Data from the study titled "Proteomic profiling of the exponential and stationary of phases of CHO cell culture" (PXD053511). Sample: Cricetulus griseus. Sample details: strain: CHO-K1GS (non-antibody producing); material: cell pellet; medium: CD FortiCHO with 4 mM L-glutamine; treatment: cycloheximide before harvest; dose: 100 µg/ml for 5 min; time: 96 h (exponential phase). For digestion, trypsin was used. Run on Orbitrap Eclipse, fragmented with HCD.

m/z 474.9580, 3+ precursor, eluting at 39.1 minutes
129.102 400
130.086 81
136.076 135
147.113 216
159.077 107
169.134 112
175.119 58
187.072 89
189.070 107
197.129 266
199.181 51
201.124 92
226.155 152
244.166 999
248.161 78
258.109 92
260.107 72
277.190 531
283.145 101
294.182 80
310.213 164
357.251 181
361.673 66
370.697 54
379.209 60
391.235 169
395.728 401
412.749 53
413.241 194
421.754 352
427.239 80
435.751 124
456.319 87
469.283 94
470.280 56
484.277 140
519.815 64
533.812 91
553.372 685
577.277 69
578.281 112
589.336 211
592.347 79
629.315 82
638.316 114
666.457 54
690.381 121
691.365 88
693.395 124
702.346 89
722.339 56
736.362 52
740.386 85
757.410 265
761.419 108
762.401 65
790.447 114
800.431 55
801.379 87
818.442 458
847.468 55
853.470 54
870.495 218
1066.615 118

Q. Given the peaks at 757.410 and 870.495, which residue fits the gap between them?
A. The observed gap, 113.085, agrees with the residue mass of leucine or isoleucine (L/I), 113.084.

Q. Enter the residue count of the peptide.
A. It has 12 residues.

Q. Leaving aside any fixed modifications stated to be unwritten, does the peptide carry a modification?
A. No modifications to list.

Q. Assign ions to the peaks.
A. 147.11 y1 +K, 244.17 y2 +P, 357.25 y3 +I, 456.32 y4 +V, 553.37 y5 +P, 277.19 y5^2, 666.46 y6 +L, 757.41 b6, 379.21 b6^2, 870.50 b7 +L, 435.75 b7^2, 484.28 b8^2 +P, 1066.62 b9 +V, 533.81 b9^2, 129.10 y1-H2O, 130.09 y1-NH3, 226.16 y2-H2O, 740.39 b6-NH3, 370.70 b6-NH3^2, 853.47 b7-NH3, 427.24 b7-NH3^2, 469.28 parent-NH3^3, 169.13 internal PV-CO, 197.13 internal PV, 310.21 internal LPV

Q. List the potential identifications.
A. KLKEEELPVIPK
Match confidence: confident, 99%
Looks chimeric with: MGATPTPFK, 2+, precursor 475.24. Ions: 189.07 b2, 260.11 b3, 294.18 y2, 391.24 y3, 589.34 y5, 690.38 y6, 761.42 y7, 818.44 y8